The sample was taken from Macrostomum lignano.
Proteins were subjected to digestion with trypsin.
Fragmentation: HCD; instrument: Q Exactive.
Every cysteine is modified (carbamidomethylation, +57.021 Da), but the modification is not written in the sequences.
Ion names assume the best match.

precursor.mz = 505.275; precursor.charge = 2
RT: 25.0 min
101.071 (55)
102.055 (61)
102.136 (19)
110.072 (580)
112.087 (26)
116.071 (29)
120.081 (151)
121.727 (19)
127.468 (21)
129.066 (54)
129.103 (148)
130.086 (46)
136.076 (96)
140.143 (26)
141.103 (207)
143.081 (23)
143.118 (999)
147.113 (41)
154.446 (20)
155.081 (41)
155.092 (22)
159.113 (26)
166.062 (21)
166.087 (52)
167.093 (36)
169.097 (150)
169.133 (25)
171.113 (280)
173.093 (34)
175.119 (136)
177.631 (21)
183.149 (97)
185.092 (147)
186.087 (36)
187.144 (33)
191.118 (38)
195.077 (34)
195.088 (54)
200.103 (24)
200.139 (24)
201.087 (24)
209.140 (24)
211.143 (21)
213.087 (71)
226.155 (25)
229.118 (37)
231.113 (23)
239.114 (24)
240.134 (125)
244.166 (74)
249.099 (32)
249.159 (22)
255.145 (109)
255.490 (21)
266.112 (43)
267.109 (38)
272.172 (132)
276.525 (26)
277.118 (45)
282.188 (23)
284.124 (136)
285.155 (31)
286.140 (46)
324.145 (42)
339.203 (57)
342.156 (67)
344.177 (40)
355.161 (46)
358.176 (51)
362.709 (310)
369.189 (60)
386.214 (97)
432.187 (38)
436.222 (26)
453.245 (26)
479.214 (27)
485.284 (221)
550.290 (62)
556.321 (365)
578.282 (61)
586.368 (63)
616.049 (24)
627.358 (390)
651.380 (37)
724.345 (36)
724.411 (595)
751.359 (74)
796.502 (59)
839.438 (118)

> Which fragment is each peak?
112.087 (imm(R-17)), 141.103 (internal-PA-28), 143.081 (internal-AA), 143.118 (a2), 169.097 (internal-PA), 171.113 (b2), 175.119 (y1), 185.092 (internal-DP-28), 213.087 (internal-DP), 229.118 (internal-ID), 240.134 (internal-PAA), 255.145 (y2-17), 272.172 (y2), 284.124 (internal-DPA), 285.155 (internal-AVN), 286.140 (b3), 339.203 (internal-PAAV), 355.161 (internal-DPAA), 362.709 (y7^2), 369.189 (y3-17), 386.214 (y3), 436.222 (b5-18), 453.245 (internal-PAAVN), 485.284 (y4), 556.321 (y5), 627.358 (y6), 724.411 (y7), 839.438 (y8)

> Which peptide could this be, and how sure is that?
1. GIDPAAVNPR - 99%

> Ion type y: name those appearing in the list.
y1, y2, y3, y4, y5, y6, y7 and y8.

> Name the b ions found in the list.
b2 and b3.

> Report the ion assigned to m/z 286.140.
It is b3 at m/z 286.140: the first 3 residues (GID), charge 1+.

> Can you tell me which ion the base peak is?
The peak at m/z 143.118 is a2: the first 2 residues (GI), charge 1+, minus CO.